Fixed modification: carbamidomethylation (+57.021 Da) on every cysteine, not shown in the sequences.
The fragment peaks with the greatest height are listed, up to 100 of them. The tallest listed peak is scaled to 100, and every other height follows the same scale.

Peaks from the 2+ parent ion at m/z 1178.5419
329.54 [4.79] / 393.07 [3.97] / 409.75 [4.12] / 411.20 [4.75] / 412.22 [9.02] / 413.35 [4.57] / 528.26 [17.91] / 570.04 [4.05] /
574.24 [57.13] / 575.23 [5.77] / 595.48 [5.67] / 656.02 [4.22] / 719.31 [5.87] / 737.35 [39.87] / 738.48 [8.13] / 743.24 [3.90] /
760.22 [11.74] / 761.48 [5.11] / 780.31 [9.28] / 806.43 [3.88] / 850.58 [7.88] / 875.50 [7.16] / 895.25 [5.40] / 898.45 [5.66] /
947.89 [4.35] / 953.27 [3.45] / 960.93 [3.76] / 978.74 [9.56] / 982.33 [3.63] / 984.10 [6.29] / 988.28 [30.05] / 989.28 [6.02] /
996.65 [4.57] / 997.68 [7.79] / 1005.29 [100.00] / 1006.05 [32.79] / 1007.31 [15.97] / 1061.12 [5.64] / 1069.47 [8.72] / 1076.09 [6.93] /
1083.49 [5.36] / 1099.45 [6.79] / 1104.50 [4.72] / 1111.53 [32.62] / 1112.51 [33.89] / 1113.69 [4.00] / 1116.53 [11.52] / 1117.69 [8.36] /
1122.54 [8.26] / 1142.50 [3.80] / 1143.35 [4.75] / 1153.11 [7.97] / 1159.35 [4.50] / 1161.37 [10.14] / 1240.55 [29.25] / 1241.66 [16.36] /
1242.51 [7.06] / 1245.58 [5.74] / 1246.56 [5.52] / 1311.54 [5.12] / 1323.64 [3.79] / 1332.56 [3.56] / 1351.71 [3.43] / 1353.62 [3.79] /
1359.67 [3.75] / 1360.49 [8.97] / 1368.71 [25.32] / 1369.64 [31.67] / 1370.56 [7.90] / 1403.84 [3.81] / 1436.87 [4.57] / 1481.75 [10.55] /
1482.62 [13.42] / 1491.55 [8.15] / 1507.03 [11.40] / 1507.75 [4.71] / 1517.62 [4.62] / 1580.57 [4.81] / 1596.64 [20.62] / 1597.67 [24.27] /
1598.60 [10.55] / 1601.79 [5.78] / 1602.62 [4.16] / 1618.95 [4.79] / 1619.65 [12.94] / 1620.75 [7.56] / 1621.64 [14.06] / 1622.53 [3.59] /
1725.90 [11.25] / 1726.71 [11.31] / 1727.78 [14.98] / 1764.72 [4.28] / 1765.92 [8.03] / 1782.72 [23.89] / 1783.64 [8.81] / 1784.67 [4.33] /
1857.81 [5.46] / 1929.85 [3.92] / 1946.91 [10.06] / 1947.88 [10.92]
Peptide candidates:
  AFEPWEDIQENFLYYEEK[+6.0201] - almost certain
Molecular formula: C105[13C]6H148N22O35; Calculated mass: 2355.0679 Da; Precursor error: +0.6 ppm; Matched intensity: 54%; Bond coverage: 13 of 17; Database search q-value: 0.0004; Residues the ladder does not order: A1-F2, P4-W5, E16-K18
Labelled peaks:
411.20,y3 +EEK[+6.0201]
574.24,y4 +Y
737.35,y5 +Y
850.58,y6 +L
1111.53,y8 +NF
1240.55,y9 +E
1368.71,y10 +Q
1481.75,y11 +I
1596.64,y12 +D
1725.90,y13 +E
1005.29,y15(2+) +PW
1069.47,y16(2+) +E
760.22,b6
875.50,b7 +D
988.28,b8 +I
1116.53,b9 +Q
1245.58,b10 +E
1359.67,b11 +N
1619.65,b13 +FL
1782.72,b14 +Y
719.31,y5-18
1351.71,y10-17
1099.45,b9-17
1601.79,b13-18
1764.72,b14-18
1765.92,b14-17
575.23,y4 isotope
738.48,y5 isotope
989.28,b8 isotope
1117.69,b9 isotope
1241.66,y9 isotope
1246.56,b10 isotope
1597.67,y12 isotope
1620.75,b13 isotope
1726.71,y13 isotope
1783.64,b14 isotope

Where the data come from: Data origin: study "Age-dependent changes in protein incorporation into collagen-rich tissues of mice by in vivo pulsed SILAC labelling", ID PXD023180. The analysed material came from Mus musculus. Male mice were fed a heavy-lysine SILAC diet for 3-week pulses at different ages (weaning to 7 weeks, with or without a 3-week light chase; 12–15 weeks; 42–45 weeks). The study measured new protein incorporation into cartilage, bone, skin and plasma to follow proteome turnover during skeletal growth and ageing. The proteins underwent trypsin digestion. The peptide ions were fragmented by CID. Fragment masses are of low resolution, good to about 0.5 m/z.